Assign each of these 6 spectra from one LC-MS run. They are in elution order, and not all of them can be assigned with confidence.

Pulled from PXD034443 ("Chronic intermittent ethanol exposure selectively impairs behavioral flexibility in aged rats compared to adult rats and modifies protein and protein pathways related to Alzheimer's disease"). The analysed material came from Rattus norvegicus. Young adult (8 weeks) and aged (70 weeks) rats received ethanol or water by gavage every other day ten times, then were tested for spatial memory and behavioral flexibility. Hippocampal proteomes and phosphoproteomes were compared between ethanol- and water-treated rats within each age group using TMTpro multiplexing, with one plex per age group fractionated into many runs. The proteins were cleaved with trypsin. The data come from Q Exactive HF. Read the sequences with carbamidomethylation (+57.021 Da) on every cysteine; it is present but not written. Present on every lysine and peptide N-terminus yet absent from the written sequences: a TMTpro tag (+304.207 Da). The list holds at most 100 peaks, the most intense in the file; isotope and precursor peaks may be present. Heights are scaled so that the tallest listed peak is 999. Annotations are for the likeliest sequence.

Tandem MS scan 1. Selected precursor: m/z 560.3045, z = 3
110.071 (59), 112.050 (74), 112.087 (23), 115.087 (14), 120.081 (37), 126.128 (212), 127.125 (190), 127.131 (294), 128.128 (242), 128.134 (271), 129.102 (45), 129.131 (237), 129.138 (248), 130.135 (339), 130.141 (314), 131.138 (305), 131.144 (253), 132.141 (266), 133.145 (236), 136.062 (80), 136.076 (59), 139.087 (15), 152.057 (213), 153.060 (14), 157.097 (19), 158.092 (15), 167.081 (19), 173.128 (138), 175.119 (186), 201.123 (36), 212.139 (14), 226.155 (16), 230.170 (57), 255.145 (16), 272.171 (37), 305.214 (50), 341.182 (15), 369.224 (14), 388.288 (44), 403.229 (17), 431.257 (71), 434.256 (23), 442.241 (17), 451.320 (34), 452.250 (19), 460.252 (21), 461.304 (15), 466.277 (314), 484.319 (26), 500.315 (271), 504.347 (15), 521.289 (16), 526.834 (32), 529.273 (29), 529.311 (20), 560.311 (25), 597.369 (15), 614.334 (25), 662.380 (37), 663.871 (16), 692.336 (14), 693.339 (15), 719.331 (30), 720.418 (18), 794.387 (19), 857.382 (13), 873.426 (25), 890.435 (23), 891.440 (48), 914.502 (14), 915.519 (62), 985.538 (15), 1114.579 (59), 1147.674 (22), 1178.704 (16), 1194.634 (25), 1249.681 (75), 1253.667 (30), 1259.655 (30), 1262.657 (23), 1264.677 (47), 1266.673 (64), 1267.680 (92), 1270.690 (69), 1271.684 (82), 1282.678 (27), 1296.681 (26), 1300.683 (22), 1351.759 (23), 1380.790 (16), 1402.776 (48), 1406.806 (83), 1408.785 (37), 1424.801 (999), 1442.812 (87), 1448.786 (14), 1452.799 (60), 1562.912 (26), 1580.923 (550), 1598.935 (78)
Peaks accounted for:
112.087  imm. R-NH3
126.128  tag reporter
127.125  tag reporter
127.131  tag reporter
128.128  tag reporter
128.134  tag reporter
129.131  tag reporter
129.138  tag reporter
130.135  tag reporter
130.141  tag reporter
131.138  tag reporter
131.144  tag reporter
132.141  tag reporter
133.145  tag reporter
158.092  y1-NH3
175.119  y1
305.214  cleaved tag
403.229  y3
434.256  b1
521.289  b2
526.834  b4 2+
529.273  y5-H3PO4
1147.674  y8-H3PO4
1178.704  b6-H3PO4
1259.655  b6-NH3
1406.806  b8-H3PO4
Suggested sequence: ESVKGS[Phospho]LDR [70%]

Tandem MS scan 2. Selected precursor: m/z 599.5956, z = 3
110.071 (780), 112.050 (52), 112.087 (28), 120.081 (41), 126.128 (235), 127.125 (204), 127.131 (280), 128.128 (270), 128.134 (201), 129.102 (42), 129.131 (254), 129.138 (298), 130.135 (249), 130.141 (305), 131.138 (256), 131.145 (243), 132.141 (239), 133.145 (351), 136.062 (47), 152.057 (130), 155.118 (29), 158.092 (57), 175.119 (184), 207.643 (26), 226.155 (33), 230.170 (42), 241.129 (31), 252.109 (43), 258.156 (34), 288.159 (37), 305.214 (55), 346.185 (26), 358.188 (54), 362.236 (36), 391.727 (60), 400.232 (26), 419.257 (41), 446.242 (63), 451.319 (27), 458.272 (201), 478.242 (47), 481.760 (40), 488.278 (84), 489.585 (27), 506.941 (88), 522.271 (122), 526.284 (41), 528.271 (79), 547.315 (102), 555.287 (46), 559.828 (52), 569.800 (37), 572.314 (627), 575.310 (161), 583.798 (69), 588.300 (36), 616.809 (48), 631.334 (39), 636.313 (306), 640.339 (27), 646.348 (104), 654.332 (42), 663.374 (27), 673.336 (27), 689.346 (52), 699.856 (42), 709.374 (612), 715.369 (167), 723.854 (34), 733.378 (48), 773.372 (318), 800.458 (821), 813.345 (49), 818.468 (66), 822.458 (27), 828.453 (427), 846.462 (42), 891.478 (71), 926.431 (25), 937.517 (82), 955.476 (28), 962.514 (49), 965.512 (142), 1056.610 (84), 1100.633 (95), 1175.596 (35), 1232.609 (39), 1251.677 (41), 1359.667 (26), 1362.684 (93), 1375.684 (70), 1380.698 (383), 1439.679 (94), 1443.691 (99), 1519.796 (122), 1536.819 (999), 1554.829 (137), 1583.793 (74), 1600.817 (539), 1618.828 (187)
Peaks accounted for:
110.071  imm. H
112.087  imm. R-NH3
126.128  tag reporter
127.125  tag reporter
127.131  tag reporter
128.128  tag reporter
128.134  tag reporter
129.131  tag reporter
129.138  tag reporter
130.135  tag reporter
130.141  tag reporter
131.138  tag reporter
131.145  tag reporter
132.141  tag reporter
133.145  tag reporter
158.092  y1-NH3
175.119  y1
258.156  y2-CH4SO
305.214  cleaved tag
362.236  b1
419.257  b2
458.272  y4-CH4SO
478.242  y8-H3PO4 2+
488.278  b3-H3PO4
522.271  y4
572.314  y5-CH4SO
575.310  b4-H3PO4
636.313  y5
646.348  b5-H3PO4
709.374  y6-CH4SO
773.372  y6
813.345  b6-H3PO4
822.458  y7-CH4SO
926.431  b7-H3PO4
955.476  y8-H3PO4
Suggested sequence: GGS[Phospho]SAS[Phospho]LHNSLM[Oxidation]R [75%] or GGSS[Phospho]AS[Phospho]LHNSLM[Oxidation]R [20%]
Same sequence; the site is what is uncertain.
From protein: Sodium/potassium/calcium exchanger 2 (Slc24a2, O54701)

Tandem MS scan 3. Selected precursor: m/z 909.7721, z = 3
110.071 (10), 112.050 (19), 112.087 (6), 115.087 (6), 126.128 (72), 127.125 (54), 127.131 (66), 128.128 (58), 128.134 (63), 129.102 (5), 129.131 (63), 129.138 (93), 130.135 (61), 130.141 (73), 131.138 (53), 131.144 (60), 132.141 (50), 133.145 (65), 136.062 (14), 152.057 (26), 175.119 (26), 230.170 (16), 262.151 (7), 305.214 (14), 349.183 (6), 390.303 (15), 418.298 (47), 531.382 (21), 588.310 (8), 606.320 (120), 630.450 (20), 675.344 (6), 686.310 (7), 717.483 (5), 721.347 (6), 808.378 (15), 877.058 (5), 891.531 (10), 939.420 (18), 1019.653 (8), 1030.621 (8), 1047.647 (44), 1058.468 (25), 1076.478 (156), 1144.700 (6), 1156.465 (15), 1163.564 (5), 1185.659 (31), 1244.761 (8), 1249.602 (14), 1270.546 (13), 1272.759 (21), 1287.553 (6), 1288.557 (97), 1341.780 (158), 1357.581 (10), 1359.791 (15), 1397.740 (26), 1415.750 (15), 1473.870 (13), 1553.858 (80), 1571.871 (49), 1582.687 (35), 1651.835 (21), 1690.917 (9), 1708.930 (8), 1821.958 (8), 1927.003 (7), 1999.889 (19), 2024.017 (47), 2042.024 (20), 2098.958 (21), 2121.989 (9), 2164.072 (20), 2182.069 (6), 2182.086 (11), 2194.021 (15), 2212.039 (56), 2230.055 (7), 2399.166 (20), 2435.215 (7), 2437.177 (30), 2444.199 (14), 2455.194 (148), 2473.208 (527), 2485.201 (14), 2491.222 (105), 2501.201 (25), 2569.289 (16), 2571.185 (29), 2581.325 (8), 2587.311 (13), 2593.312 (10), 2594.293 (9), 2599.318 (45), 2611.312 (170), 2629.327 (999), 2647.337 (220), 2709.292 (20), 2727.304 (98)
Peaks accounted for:
110.071  imm. H
112.087  imm. R-NH3
126.128  tag reporter
127.125  tag reporter
127.131  tag reporter
128.128  tag reporter
128.134  tag reporter
129.131  tag reporter
129.138  tag reporter
130.135  tag reporter
130.141  tag reporter
131.138  tag reporter
131.144  tag reporter
132.141  tag reporter
133.145  tag reporter
175.119  y1
262.151  y2
305.214  cleaved tag
349.183  y3
390.303  a1
418.298  b1
531.382  b2
588.310  y6-H2O
606.320  y6
630.450  b3
717.483  b4
721.347  y7
808.378  y8
939.420  y9
1019.653  a7
1030.621  b7-NH3
1047.647  b7
1058.468  y10-H2O
1076.478  y10
1144.700  b8
1244.761  a9
1270.546  y12-H2O
1272.759  b9
1288.557  y12
1341.780  b10-H3PO4
1357.581  y13-H3PO4
1553.858  b12-H3PO4
1582.687  y15-H3PO4
1651.835  b12
1690.917  b13-H3PO4
1821.958  b14-H3PO4
1999.889  y19-H3PO4
2024.017  b16-H3PO4
2098.958  y20-H3PO4
2121.989  b16
2182.086  b18-H3PO4
2212.039  y21-H3PO4
2727.304  precursor
Suggested sequence: ILVSSSRPQS[Phospho]PDHMSDASVSSR [99%]
Matched intensity: 43%
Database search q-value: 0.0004
From protein: CRACD like (Cracdl, A0A8I6AQQ3)
Order taken from the database: S5-R7, P11-D12, A17-V19

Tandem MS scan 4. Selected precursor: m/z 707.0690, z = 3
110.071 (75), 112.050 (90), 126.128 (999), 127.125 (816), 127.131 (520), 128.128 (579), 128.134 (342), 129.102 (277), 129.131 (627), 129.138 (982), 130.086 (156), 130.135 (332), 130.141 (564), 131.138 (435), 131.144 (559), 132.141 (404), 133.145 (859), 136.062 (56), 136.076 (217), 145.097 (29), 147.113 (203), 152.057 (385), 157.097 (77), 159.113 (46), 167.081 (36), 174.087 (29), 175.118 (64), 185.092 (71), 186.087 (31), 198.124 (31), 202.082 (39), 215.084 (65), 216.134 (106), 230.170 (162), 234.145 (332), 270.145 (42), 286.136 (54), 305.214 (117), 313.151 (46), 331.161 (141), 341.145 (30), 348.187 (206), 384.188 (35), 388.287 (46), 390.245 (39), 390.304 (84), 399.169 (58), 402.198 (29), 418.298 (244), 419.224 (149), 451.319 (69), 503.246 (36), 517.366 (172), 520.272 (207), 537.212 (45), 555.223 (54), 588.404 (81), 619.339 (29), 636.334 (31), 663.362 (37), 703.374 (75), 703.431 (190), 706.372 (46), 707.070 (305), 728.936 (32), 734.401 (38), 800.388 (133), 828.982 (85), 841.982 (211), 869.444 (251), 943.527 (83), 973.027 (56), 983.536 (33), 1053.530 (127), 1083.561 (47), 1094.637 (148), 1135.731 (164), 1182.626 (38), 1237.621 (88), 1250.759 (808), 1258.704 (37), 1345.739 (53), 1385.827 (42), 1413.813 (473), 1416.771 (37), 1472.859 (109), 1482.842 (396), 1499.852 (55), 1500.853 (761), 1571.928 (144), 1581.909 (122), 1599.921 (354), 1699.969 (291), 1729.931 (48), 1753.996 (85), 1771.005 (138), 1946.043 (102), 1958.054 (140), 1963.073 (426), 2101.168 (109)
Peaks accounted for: none
Suggested sequence: no confident match

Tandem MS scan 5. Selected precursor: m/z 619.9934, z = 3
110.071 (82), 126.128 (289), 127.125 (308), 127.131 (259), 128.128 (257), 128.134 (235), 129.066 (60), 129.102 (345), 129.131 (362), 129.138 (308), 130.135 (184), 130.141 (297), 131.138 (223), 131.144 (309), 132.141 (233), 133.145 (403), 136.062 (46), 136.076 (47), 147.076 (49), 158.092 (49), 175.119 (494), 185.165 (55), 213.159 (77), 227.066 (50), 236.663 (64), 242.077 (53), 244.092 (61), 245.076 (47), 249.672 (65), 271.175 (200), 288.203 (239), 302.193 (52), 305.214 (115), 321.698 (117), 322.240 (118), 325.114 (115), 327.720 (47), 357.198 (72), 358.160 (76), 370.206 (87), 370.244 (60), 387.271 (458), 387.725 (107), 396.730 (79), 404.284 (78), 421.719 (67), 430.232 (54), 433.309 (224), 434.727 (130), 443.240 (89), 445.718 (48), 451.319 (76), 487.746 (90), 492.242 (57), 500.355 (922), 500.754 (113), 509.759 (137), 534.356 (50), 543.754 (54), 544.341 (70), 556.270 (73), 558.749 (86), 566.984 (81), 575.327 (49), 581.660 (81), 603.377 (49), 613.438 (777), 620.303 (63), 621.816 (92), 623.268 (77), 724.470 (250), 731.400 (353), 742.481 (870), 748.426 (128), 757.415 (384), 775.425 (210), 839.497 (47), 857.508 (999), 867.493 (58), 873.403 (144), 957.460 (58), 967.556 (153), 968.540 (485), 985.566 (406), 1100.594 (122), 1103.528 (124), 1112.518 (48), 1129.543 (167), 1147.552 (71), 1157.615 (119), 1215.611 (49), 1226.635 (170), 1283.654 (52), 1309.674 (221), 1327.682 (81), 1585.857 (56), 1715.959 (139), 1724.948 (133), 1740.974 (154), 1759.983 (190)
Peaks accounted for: none
Suggested sequence: no peptide assigned

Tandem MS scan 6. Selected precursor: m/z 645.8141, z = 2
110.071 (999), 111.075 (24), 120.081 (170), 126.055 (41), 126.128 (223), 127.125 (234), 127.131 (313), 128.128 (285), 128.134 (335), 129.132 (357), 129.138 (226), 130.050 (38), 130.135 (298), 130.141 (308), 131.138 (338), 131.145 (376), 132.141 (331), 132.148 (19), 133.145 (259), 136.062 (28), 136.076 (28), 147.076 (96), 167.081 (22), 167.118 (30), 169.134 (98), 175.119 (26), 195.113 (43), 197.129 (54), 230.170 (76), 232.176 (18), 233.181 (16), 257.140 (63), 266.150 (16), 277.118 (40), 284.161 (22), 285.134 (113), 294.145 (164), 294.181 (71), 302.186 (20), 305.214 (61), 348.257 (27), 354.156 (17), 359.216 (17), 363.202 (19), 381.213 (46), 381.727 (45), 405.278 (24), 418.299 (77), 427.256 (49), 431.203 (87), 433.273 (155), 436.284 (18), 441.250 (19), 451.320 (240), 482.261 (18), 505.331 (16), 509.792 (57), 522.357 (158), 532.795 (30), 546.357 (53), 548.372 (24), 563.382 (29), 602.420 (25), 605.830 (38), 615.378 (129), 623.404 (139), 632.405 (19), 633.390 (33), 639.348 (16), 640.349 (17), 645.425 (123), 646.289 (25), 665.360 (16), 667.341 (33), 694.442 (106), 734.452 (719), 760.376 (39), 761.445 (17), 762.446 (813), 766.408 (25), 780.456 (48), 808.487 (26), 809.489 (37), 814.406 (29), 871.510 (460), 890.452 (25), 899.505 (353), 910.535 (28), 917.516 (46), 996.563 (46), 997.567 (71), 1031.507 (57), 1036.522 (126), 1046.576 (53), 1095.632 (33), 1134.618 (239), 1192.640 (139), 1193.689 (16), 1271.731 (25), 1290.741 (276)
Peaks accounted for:
110.071  imm. H
111.075  imm. H isotope
120.081  imm. F
126.128  tag reporter
127.125  tag reporter
127.131  tag reporter
128.128  tag reporter
128.134  tag reporter
129.132  tag reporter
129.138  tag reporter
130.135  tag reporter
130.141  tag reporter
131.138  tag reporter
131.145  tag reporter
132.141  tag reporter
132.148  tag reporter
133.145  tag reporter
147.076  y1
277.118  y2-NH3
294.145  y2
305.214  cleaved tag
405.278  a1
431.203  y3
433.273  b1
546.357  b2
615.378  b3-H3PO4
760.376  y6-H3PO4
762.446  b4-H3PO4
899.505  b5-H3PO4
1046.576  b6-H3PO4
Suggested sequence: QLS[Phospho]FHFQ [85%]
Matched intensity: 60%
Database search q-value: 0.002
From protein: Tryptophan--tRNA ligase, cytoplasmic (Wars1, Q6P7B0)
Order taken from the database: S3-F4